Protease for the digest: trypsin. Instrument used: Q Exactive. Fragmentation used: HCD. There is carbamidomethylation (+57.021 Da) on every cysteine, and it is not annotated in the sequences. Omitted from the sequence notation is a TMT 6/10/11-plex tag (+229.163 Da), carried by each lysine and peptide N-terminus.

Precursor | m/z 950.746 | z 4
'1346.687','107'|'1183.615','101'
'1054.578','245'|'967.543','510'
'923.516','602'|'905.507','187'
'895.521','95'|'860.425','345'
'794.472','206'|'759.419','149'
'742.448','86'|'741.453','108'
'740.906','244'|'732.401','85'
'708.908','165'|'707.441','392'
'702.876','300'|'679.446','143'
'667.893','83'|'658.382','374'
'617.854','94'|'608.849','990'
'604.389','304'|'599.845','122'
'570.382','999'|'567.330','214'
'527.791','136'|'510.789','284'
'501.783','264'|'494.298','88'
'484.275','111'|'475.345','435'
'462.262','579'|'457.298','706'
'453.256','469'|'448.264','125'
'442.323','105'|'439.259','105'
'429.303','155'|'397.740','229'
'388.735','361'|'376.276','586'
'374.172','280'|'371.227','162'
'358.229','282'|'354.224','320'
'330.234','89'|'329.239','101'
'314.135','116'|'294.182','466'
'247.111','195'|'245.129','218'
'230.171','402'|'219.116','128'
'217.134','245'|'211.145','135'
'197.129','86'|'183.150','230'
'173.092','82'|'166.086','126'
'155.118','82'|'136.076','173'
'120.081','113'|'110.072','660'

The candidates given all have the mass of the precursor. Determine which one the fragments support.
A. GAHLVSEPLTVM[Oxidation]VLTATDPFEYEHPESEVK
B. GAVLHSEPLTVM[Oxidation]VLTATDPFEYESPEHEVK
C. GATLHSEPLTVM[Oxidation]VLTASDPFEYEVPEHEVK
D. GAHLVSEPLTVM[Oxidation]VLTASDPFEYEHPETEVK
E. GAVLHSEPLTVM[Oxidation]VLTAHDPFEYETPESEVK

B
How many b and y ions match? 19 for A, 25 for B, 8 for C, 14 for D and 16 for E.

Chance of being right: 99%
Interpreted peaks:
110.07 imm. H
120.08 imm. F
136.08 imm. Y
173.09 internal-TA
183.15 internal-PL-CO
211.15 internal-PL
217.13 internal-PF-CO
219.12 internal-VM[Oxidation]-CO
230.17 intact tag
245.13 internal-PF
247.11 internal-VM[Oxidation]
294.18 y3-NH3++
314.14 internal-SEP
330.23 a2
354.22 b5++
358.23 b2
371.23 y4++
374.17 internal-PFE
376.28 y1
388.74 b6-H2O++
397.74 b6++
429.30 a3
453.26 b7-H2O++
457.30 b3
462.26 b7++
475.35 y2
484.28 y6++
501.78 b8-H2O++
510.79 b8++
527.79 y7++
567.33 b9++
570.38 b4
604.39 y3
608.85 b10-H2O++
617.85 b10++
658.38 b11-H2O++
679.45 a5
707.44 b5
740.91 b12++
741.45 y4
794.47 b6
860.43 y12++
895.52 a7
905.51 b7-H2O
923.52 b7
967.54 y6
1054.58 y7
1183.62 y8
1346.69 y9